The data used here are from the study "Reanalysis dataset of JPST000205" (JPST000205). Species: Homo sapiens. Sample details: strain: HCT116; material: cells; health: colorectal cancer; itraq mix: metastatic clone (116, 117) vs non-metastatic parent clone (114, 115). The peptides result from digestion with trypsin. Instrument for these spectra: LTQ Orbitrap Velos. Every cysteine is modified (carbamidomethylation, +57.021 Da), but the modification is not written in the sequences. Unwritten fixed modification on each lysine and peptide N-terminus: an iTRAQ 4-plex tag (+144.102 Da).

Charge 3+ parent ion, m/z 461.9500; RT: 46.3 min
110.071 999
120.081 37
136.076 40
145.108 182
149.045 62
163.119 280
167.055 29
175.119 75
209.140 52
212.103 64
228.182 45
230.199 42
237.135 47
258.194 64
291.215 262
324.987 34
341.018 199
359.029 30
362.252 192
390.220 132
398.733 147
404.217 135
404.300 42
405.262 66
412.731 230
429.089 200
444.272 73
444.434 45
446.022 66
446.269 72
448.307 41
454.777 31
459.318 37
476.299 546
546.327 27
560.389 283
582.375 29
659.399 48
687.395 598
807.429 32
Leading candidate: IFAPNHVVAK [0.99]
Modifications: only the fixed ones
Chemical formula: C60[13C]6H106N16[15N]2O14
Precursor error: +0.3 ppm
Share of listed intensity explained: 70%
Organism: Homo sapiens
Neutral mass: 1382.828 Da
What each peak is: Imm-H = 110.071, b5 = 687.395, b3 = 476.299, y4 = 560.389, y1 = 291.215, b6++ = 412.731, y2 = 362.252, tag ion = 145.108, b6-NH3++ = 404.217, b2 = 405.262, b1 = 258.194, int(PN) = 212.103, int(HV-CO) = 209.140, a5 = 659.399, int(HV) = 237.135, a1 = 230.199, a3 = 448.307, Imm-F = 120.081, b6-NH3 = 807.429, y7++ = 454.777